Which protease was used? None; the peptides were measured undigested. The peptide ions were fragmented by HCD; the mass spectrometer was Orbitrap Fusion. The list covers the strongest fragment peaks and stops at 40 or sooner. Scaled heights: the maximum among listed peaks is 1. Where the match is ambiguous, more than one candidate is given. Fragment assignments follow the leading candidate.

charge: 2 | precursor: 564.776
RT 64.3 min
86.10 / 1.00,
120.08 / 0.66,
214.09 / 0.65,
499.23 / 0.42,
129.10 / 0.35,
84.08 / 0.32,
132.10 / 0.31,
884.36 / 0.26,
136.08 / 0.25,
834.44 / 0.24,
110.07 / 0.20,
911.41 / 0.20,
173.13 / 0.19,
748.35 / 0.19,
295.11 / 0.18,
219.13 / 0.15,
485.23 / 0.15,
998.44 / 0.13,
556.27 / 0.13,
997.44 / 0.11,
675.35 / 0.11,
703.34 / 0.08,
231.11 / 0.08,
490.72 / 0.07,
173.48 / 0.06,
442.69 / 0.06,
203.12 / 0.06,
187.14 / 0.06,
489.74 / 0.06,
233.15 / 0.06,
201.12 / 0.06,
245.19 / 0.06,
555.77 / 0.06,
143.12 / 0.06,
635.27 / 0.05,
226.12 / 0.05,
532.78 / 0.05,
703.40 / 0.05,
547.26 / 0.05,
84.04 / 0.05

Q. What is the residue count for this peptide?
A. Residues: 9.

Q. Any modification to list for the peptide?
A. Yes. To be listed: oxidation on M2.

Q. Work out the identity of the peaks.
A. 132.10: y1 | 245.19: y2 | 703.40: y6 | 834.44: y7 | 295.11: b2 | 884.36: b7 | 442.69: b7++ | 997.44: b8 | 499.23: b8++ | 231.11: b2-CH4SO | 490.72: b8-NH3++ | 532.78: precursor-CH4SO++ | 555.77: precursor-H2O++ | 84.08: imm K-NH3 | 86.10: imm L/I | 120.08: imm F | 998.44: b8 13C

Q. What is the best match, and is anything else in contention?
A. FM(ox)MDKTNIL (0.98)